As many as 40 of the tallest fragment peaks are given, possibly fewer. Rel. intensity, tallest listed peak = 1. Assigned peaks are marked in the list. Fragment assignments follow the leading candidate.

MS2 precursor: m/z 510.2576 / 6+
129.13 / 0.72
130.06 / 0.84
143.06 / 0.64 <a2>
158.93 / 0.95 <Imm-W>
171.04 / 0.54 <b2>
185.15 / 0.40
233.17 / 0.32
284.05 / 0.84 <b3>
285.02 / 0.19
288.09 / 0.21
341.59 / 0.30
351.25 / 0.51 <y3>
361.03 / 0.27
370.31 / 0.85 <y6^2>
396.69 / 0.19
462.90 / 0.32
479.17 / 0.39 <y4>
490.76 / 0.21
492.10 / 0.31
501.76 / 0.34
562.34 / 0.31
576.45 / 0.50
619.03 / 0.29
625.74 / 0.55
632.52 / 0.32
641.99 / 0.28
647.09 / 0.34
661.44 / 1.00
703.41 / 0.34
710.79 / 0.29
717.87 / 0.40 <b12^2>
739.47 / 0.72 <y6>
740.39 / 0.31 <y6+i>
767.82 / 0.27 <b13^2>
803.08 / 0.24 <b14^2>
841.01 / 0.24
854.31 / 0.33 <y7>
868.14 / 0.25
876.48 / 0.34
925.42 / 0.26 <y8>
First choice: IGLAEEIRHMFHVAWEDPADPYKGFK
How sure: probable
PTMs: none | Calculated mass: 3055.5014 Da | Mass error: +0.2 ppm | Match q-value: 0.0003 | Precursor neutral mass: 3055.502 Da

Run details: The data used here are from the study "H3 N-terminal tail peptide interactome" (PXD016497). Organism of origin: Xenopus laevis. Conditions of this sample: material: egg extract; extract: biotinylated H3.3 N-terminal tail peptide pull-down, streptavidin beads. The peptides result from digestion with trypsin. Fragment spectra were generated by HCD and measured on Orbitrap Fusion. MS2 resolution: low (0.5 m/z tolerance).